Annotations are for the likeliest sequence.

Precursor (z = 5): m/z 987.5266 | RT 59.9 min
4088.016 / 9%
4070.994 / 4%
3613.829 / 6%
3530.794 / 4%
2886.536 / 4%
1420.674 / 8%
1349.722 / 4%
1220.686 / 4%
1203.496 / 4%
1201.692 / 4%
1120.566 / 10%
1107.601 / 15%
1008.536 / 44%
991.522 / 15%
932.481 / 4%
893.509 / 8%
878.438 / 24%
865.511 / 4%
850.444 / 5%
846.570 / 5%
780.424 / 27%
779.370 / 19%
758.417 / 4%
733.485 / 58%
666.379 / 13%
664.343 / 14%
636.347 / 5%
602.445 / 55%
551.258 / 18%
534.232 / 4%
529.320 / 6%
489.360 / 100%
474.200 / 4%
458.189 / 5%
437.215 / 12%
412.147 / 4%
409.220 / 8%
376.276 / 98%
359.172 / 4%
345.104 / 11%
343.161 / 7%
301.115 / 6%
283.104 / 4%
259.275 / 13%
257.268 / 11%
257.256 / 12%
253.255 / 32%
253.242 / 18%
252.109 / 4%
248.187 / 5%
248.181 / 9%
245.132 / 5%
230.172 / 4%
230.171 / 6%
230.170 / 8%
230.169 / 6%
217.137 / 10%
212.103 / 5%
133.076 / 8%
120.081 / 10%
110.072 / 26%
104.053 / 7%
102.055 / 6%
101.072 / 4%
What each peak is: 376.276 [y1+]; 489.360 [y2+]; 602.445 [y3+]; 733.485 [y4+]; 846.570 [y5+]; 437.215 [b4+]; 551.258 [b5+]; 664.343 [b6+]; 779.370 [b7+]; 878.438 [b8+]; 991.522 [b9+]; 1120.566 [b10+]; 1420.674 [b13+]; 2886.536 [b24+]; 4088.016 [b35+]; 529.320 [y7-H2O++]; 534.232 [b5-NH3+]; 3613.829 [b31-NH3+]; 4070.994 [b35-NH3+]; 409.220 [a4+]; 636.347 [a6+]; 850.444 [a8+]; 212.103 [PN internal]; 217.137 [IM-CO internal]; 245.132 [IM internal]; 252.109 [HN internal]; 283.104 [EGN-H2O internal]; 301.115 [EGN internal]; 343.161 [NID internal]; 345.104 [DND internal]; 359.172 [PNF internal]; 458.189 [LDND internal]; 474.200 [NDIM internal]; 101.072 [imm(Q)]; 102.055 [imm(E)]; 104.053 [imm(M)]; 110.072 [imm(H)]; 120.081 [imm(F)]; 230.170 [tag ion]
Peptide: LGEHNIDVLEGNEQFINAAK(tmt)IITHPNFNGNTLDNDIMLIK(tmt) - 0.90
Modifications: a TMT 6/10/11-plex tag on K20 and a TMT 6/10/11-plex tag on K40; Elemental formula: C213[13C]8H352N56[15N]2O67S; Calculated mass: 4932.5850 Da; Precursor error: +2.4 ppm; Explained intensity: 70%; Cleavages seen: 14 of 39; Protein: Trypsin (P00761)

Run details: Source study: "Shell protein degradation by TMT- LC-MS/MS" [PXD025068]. organism=Spondylus gaederopus. The protease here was trypsin. The mass spectrometer used for acquisition was Q Exactive HF.